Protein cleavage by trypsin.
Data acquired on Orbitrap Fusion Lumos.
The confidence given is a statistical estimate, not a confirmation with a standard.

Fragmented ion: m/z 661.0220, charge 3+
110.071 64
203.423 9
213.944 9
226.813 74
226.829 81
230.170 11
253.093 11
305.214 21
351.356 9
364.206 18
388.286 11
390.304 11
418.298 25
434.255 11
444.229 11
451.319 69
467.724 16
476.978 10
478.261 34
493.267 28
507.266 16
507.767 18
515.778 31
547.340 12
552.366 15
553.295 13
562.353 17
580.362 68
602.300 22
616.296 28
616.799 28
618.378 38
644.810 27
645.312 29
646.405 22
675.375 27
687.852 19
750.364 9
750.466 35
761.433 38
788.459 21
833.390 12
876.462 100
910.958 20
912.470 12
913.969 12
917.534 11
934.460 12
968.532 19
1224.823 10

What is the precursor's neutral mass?
Evaluating 3 × (m/z − 1.00728) gives 1980.044 Da.

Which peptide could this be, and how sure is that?
  [TMTpro]-ILDDDHW[Dioxidation]GLEK[TMTpro] - 90%

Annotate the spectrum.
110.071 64 immonium H
203.423 9 none
213.944 9 none
226.813 74 none
226.829 81 none
230.170 11 none
253.093 11 internal DH
305.214 21 cleaved tag
351.356 9 none
364.206 18 none
388.286 11 none
390.304 11 a1+
418.298 25 b1+
434.255 11 none
444.229 11 none
451.319 69 y1+
467.724 16 none
476.978 10 none
478.261 34 none
493.267 28 none
507.266 16 b6++
507.767 18 b6++ M+1
515.778 31 none
547.340 12 none
552.366 15 none
553.295 13 y6++
562.353 17 y2-H2O+
580.362 68 y2+
602.300 22 y7-NH3++
616.296 28 b7++
616.799 28 b7++ M+1
618.378 38 none
644.810 27 b8++
645.312 29 b8++ M+1
646.405 22 b3+
675.375 27 none
687.852 19 none
750.364 9 none
750.466 35 y4+
761.433 38 b4+
788.459 21 none
833.390 12 none
876.462 100 b5+
910.958 20 none
912.470 12 none
913.969 12 none
917.534 11 none
934.460 12 none
968.532 19 y5+
1224.823 10 none